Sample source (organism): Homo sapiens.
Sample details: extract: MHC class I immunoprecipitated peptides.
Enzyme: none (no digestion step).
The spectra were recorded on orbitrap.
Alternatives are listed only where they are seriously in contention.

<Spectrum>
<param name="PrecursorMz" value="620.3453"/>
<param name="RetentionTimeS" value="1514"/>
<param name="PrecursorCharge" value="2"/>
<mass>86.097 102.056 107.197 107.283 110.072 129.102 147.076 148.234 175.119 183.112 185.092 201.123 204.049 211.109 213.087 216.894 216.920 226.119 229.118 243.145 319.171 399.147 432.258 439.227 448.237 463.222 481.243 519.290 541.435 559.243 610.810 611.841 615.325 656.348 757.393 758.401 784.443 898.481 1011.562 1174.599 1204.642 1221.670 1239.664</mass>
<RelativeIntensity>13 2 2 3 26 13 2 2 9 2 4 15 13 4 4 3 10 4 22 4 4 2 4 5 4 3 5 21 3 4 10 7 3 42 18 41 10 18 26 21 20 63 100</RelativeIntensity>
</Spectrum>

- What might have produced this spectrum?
  EVLNKHSLSGR (99%)

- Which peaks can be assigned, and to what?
  86.097: imm. L/I
102.056: a1
110.072: imm. H
175.119: y1
201.123: a2
211.109: b2-H2O
229.118: b2
319.171: y3
432.258: y4
519.290: y5
656.348: y6
784.443: y7
898.481: y8
1011.562: y9

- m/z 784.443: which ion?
  The annotation at m/z 784.443 is y7, which stands for the last 7 residues (KHSLSGR), charge 1+.